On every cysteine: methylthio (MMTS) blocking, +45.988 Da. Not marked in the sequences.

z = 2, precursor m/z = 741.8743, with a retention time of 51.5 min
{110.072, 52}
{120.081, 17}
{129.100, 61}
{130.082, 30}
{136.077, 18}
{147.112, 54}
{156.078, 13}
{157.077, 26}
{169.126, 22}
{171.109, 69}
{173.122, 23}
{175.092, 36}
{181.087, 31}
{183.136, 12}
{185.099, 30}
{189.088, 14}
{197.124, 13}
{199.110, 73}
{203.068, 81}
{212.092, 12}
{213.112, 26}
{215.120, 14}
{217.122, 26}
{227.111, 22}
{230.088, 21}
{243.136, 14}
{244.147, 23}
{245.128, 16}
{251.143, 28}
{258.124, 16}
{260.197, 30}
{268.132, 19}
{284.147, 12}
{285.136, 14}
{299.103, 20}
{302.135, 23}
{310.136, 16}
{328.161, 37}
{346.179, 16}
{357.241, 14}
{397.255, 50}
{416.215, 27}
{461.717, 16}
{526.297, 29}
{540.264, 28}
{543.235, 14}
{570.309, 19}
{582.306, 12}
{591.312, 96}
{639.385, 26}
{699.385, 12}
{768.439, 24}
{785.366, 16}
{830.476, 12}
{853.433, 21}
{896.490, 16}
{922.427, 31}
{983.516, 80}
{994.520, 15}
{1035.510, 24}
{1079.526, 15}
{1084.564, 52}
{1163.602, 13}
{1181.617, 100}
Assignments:
110.072,imm(H)
147.112,y1
189.088,internal TS
199.110,internal PT
203.068,b2
243.136,internal EL
260.197,y2
302.135,b3
397.255,y3
526.297,y4
582.306,y10-H2O++
591.312,y10++
639.385,y5
896.490,y7
983.516,y8
1084.564,y9
1163.602,y10-H2O
1181.617,y10
Peptide call: SDVPTSQELEHLK
Confidence: 0.99
Mods: none | Chemical formula: C63H103N17O24 | Theoretical neutral mass: 1481.7362 Da | Matched intensity: 44% | Bond coverage: 10 of 12 | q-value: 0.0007 | Source protein: Uncharacterized protein (KY290_035332, A0ABQ7U6S0) | Position in protein: 39-51 | Taxon: Solanum tuberosum | Order taken from the database: S1-D2, Q7-E8

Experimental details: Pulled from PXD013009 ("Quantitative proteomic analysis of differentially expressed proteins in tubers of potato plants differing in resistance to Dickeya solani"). Biological source: Solanum tuberosum. The sample: material: tuber tissue. The peptides come from proteins digested with trypsin. For these measurements the instrument was Q Exactive.